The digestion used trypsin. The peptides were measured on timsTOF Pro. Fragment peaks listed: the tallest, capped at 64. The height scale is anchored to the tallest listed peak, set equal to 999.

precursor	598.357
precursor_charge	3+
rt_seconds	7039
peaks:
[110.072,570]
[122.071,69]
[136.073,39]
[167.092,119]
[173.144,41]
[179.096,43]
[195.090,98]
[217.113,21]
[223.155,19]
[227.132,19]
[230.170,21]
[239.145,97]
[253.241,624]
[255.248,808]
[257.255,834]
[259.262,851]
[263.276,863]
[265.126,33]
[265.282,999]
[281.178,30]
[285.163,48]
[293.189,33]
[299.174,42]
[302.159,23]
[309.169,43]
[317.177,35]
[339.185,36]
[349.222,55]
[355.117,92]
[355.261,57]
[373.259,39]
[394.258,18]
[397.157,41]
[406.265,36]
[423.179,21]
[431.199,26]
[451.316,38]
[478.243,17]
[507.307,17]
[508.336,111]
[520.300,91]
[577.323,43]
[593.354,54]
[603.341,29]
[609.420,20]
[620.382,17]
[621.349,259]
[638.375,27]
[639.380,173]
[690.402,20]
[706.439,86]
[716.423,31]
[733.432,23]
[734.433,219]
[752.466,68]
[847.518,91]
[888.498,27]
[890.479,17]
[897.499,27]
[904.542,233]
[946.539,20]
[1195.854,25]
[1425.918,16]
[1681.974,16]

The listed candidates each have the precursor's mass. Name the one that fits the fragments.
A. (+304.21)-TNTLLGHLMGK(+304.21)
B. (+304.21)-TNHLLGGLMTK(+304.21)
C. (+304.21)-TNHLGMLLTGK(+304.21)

A, sequence (+304.21)-TNTLLGHLMGK(+304.21).

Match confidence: very high
Marked peaks: {"immonium H": 110.072, "b1+": 406.265, "y1+": 451.316, "y2+": 508.336, "b2+": 520.300, "a3+": 593.354, "b3-H2O+": 603.341, "b3+": 621.349, "y3+": 639.380, "a4+": 706.439, "b4-H2O+": 716.423, "b4+": 734.433, "y4+": 752.466, "b5+": 847.518, "b6+": 904.542, "y6+": 946.539}